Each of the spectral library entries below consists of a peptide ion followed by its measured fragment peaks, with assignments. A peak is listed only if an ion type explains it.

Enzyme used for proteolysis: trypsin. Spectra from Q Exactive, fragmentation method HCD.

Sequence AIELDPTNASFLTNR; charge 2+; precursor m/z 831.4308
* Masse 120.081, Int. 4 imm(F)
* Masse 157.134, Int. 54 a_2
* Masse 171.113, Int. 4 internal-PT-CO
* Masse 175.119, Int. 8 y_1
* Masse 181.097, Int. 2 internal-PT-H2O
* Masse 185.092, Int. 2 internal-DP-CO
* Masse 185.129, Int. 49 b_2
* Masse 197.129, Int. 9 internal-LT-H2O
* Masse 199.108, Int. 4 internal-PT
* Masse 201.124, Int. 7 internal-LD-CO
* Masse 213.087, Int. 3 internal-DP
* Masse 215.139, Int. 8 internal-LT
* Masse 216.098, Int. 2 internal-TN
* Masse 225.124, Int. 12 internal-IE-H2O
* Masse 229.119, Int. 11 internal-LD
* Masse 243.134, Int. 8 internal-IE
* Masse 272.136, Int. 2 y_2-NH3
* Masse 289.163, Int. 4 y_2
* Masse 295.141, Int. 2 internal-PTN-H2O
* Masse 313.150, Int. 3 internal-PTN
* Masse 314.171, Int. 22 b_3
* Masse 340.151, Int. 12 internal-ELD-H2O
* Masse 358.161, Int. 6 internal-ELD
* Masse 373.183, Int. 2 y_3-NH3
* Masse 384.190, Int. 4 internal-PTNA
* Masse 390.210, Int. 6 y_3
* Masse 503.294, Int. 6 y_4
* Masse 552.278, Int. 2 y_10-NH3^2
* Masse 560.792, Int. 4 y_10^2
* Masse 618.289, Int. 2 internal-PTNASF
* Masse 650.364, Int. 8 y_5
* Masse 737.395, Int. 15 y_6
* Masse 808.432, Int. 11 y_7
* Masse 905.451, Int. 2 y_8-NH3
* Masse 922.475, Int. 12 y_8
* Masse 1023.524, Int. 9 y_9
* Masse 1102.574, Int. 6 y_10-H2O
* Masse 1103.554, Int. 8 y_10-NH3
* Masse 1120.576, Int. 100 y_10
* Masse 1217.595, Int. 2 y_11-H2O
* Masse 1218.579, Int. 3 y_11-NH3
* Masse 1235.604, Int. 16 y_11
* Masse 1348.691, Int. 6 y_12
* Masse 1477.731, Int. 3 y_13
Confidence: 0.99